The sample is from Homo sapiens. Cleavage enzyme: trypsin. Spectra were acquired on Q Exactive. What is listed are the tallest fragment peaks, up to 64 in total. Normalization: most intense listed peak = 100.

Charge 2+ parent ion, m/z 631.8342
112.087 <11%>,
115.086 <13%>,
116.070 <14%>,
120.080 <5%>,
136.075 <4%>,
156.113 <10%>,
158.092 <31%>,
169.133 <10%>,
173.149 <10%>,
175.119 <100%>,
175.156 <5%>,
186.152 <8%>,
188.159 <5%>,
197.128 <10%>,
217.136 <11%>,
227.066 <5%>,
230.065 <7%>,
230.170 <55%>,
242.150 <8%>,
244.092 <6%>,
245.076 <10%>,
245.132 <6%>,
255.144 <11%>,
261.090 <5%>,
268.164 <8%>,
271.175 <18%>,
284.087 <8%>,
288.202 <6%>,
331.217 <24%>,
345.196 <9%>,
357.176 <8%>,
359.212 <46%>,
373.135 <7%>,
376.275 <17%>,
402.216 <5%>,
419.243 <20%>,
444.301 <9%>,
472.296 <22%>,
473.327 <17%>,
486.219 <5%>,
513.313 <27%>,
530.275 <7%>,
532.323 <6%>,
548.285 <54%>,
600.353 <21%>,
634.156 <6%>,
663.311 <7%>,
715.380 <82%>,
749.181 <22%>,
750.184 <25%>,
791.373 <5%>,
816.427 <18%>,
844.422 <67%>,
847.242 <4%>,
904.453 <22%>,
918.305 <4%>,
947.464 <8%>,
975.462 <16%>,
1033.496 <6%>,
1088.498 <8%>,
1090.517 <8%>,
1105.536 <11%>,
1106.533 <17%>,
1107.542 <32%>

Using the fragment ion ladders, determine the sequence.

The neutral mass is 1261.654 Da for the 2+ precursor at m/z 631.8342.

y series read C-terminus first; origin at water plus a proton (19.018):
y1 175.119: +156.101 = R
y2 288.202: +113.083 = L/I
y3 419.243: +131.041 = M
y4 548.285: +129.042 = E
y5 663.311: +115.026 = D
y6 791.373: +128.062 = Q
y7 904.453: +113.080 = L/I
From: last y ion; to: whole peptide (MH+); difference: 358.21 = perhaps E, after taking off the terminal +229.16

b series, N-terminal end first, starting from the mass of a proton (1.007):
b1 359.212: +358.205 = perhaps E, after taking off the terminal +229.16
b2 472.296: +113.084 = L/I
b3 600.353: +128.057 = Q
b4 715.380: +115.027 = D
b5 844.422: +129.042 = E
b6 975.462: +131.040 = M
What remains between the final b ion and the whole peptide (MH+, less water)? 269.19 = a gap consistent with L/I + R

Combined: (358.205 Da)LQDEMLR. These steps give only the mass of each gap. Leu and Ile weigh the same, so both are written L.

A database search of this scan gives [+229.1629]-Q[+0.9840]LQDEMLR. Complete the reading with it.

[+229.1629]-Q[+0.9840] weighs 358.206, for the gap of 358.205.
Peptide mass: 1261.654 Da (calculated).

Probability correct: 99%
Assignments: 112.09 (Imm-R-NH3), 158.09 (y1-NH3+), 175.12 (y1+), 217.14 (int ML-CO), 227.07 (int DE-H2O), 230.17 (whole tag), 242.15 (int LQ), 244.09 (int QD), 245.08 (int DE), 245.13 (int ML), 261.09 (int EM), 271.18 (y2-NH3+), 288.20 (y2+), 331.22 (a1+), 357.18 (int LQD), 359.21 (b1+), 373.14 (int QDE), 402.22 (y3-NH3+), 419.24 (y3+), 444.30 (a2+), 472.30 (b2+), 486.22 (int LQDE), 530.28 (y4-H2O+), 548.29 (y4+), 600.35 (b3+), 663.31 (y5+), 715.38 (b4+), 791.37 (y6+), 816.43 (a5+), 844.42 (b5+), 904.45 (y7+), 947.46 (a6+), 975.46 (b6+)